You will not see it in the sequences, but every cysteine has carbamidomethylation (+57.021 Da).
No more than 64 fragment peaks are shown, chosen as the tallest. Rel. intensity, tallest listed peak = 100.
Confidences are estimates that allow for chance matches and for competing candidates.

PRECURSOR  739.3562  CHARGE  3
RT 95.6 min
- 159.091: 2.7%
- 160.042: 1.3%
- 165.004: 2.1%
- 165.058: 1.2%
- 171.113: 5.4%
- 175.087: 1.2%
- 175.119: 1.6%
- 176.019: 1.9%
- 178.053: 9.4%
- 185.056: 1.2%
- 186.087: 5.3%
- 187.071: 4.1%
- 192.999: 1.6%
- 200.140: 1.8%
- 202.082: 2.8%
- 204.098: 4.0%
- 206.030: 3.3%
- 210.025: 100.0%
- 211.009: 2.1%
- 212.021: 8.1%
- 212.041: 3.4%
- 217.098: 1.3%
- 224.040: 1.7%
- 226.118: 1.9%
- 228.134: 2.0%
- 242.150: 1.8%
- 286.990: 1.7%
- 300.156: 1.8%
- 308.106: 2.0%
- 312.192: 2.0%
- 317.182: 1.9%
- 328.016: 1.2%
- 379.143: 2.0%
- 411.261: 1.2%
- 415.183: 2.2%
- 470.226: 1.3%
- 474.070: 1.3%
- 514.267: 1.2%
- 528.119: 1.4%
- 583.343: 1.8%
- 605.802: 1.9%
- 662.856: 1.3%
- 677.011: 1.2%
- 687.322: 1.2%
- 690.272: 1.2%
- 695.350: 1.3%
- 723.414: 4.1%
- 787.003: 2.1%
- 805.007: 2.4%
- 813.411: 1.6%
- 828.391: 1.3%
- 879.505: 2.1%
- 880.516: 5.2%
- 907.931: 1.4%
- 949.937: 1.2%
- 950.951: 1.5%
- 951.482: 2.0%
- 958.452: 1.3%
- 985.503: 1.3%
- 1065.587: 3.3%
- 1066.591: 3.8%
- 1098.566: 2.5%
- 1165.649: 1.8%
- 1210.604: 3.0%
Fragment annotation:
ion	m/z
y2 +QG	204.098
y3 +L	317.182
b2 +AV	171.113
b3 +E	300.156
b4 +D	415.183
b7 +MGS	690.272
y2-18	186.087
y2-17	187.071
Rank 1: AVEDMGSPQTAKEGPSSLNLQG, probability 0.90
Modifications: none
Elemental formula: C91H150N26O36S
Calculated mass: 2215.0427 Da
Precursor mass error: +1.8 ppm
Matched intensity: 11%
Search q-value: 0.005
Protein: Clustered mitochondria protein homolog (Cluh, Q5SW19)
Protein positions: 1294-1315
Observed mass: 2215.047 Da
Stretches of unproven order: A1-V2, M5-S7, P8-N19, Q21-G22

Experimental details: The study covers Homo sapiens and Mus musculus. The enzyme used for digestion was trypsin. Instrument of acquisition: Q Exactive.